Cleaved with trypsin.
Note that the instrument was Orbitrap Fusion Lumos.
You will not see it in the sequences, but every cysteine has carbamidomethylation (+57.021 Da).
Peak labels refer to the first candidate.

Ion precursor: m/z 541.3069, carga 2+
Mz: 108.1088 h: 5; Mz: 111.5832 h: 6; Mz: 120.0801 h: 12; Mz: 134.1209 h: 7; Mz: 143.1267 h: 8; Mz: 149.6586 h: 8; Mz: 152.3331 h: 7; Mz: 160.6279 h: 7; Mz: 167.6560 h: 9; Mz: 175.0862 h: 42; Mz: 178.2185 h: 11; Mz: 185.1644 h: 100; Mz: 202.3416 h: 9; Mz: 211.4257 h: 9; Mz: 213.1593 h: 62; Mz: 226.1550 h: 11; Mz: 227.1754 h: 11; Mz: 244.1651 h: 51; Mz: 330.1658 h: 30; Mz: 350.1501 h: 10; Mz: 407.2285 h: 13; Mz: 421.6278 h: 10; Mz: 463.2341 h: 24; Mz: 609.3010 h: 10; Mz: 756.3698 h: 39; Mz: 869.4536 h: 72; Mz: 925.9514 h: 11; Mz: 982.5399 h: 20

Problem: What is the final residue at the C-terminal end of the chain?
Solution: The residue is lysine (K).

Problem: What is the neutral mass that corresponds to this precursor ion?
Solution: 1080.599 Da, which is the difference m/z − 1.00728 multiplied by 2.

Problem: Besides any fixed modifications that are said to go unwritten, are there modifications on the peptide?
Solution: Yes, the peptide has oxidation on W5.

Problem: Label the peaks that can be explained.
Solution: 244.1651 is y2 | 407.2285 is y3 | 609.3010 is y4 | 756.3698 is y5 | 869.4536 is y6 | 982.5399 is y7 | 213.1593 is b2 | 226.1550 is y2-H2O | 185.1644 is a2 | 227.1754 is internal LL | 350.1501 is internal FW[Oxidation] | 463.2341 is internal LFW[Oxidation] | 120.0801 is imm F

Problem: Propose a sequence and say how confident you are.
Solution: VLLFW[Oxidation]YPK - 90%

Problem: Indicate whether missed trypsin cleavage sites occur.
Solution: Zero.

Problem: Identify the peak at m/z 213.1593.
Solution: That peak, m/z 213.1593, is b2: the first 2 residues (VL), charge 1+.

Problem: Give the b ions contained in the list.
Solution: b2.